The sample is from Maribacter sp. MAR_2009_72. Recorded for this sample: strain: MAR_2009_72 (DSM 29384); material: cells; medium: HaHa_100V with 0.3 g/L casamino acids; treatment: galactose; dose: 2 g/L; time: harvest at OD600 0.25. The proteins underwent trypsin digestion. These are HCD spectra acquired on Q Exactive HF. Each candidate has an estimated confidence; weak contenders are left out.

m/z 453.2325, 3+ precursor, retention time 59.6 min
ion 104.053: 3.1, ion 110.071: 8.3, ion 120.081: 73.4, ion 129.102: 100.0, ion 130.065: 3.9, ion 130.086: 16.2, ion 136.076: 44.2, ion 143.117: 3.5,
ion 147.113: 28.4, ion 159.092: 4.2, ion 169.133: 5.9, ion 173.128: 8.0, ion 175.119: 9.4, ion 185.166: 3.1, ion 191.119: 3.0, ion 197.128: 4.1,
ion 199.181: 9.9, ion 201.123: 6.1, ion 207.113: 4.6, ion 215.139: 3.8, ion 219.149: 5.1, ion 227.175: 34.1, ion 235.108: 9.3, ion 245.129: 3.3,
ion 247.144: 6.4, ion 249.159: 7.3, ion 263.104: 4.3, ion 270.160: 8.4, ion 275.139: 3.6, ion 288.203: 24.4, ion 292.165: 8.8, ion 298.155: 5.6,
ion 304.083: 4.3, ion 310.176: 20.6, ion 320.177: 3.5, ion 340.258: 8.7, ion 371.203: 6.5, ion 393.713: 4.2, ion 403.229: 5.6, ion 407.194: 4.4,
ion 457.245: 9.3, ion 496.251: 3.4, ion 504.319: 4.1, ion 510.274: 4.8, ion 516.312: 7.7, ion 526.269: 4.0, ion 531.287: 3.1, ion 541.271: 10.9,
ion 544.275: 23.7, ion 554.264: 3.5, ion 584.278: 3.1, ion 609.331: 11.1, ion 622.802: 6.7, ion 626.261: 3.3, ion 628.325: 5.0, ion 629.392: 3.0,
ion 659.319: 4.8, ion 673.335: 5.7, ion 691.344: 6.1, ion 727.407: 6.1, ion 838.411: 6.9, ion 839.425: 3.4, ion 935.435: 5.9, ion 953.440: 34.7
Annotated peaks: {"120.081": "immonium F", "129.102": "y1-H2O", "130.086": "y1-NH3", "136.076": "immonium Y", "147.113": "y1", "207.113": "internal FS-CO", "235.108": "internal FS", "249.159": "a2", "263.104": "internal DF", "292.165": "y2-H2O", "310.176": "y2", "407.194": "internal YKD", "457.245": "y3", "526.269": "y4-H2O", "541.271": "y8 2+", "544.275": "y4", "554.264": "internal YKDF", "622.802": "y9 2+", "673.335": "y5-H2O", "691.344": "y5", "838.411": "y6", "935.435": "y7-H2O", "953.440": "y7"}
Potential peptides:
#1 IYKDFFSFYK: 99%
Mods: none
Chemical formula: C70H92N12O16
Monoisotopic mass: 1356.6754 Da
Matched intensity: 63%
Bonds covered: 9 of 9
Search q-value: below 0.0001
Measured neutral mass: 1356.676 Da
Order not shown by the fragments: none